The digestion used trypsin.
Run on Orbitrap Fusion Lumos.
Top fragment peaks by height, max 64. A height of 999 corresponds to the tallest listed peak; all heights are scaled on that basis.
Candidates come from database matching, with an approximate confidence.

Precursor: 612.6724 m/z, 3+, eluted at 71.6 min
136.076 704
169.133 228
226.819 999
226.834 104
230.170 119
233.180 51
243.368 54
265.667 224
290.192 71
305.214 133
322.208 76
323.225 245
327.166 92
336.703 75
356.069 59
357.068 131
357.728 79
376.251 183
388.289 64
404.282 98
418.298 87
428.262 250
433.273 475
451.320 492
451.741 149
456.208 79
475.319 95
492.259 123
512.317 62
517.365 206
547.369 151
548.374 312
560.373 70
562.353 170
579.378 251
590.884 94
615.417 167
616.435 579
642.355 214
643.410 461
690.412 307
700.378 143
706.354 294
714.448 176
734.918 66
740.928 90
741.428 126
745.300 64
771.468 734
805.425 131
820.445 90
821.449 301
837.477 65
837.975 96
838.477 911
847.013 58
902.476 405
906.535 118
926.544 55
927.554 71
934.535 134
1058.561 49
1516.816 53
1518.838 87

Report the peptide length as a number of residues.
15 residues long.

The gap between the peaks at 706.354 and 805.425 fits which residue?
The peaks are 99.071 apart, matching valine (V) with residue mass 99.068.

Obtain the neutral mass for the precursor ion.
1834.995 Da = 3 × (m/z − 1.00728).

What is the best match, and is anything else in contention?
[+304.2071]-AGPLAGYPVVDM[+15.9949]GIR
Probability correct: 0.99

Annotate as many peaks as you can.
136.076 (imm(Y)) | 305.214 (tag ion) | 376.251 (b1) | 428.262 (y4-CH4SO) | 433.273 (b2) | 451.741 (y8++) | 492.259 (y4) | 512.317 (b3-H2O) | 615.417 (a4) | 642.355 (y6-CH4SO) | 643.410 (b4) | 706.354 (y6) | 714.448 (b5) | 741.428 (y7-CH4SO) | 771.468 (b6) | 805.425 (y7) | 838.477 (y8-CH4SO) | 902.476 (y8) | 906.535 (a7) | 934.535 (b7) | 1058.561 (y10-CH4SO)

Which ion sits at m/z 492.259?
The ion at m/z 492.259 is y4, corresponding to the last 4 residues (MGIR), charge 1+.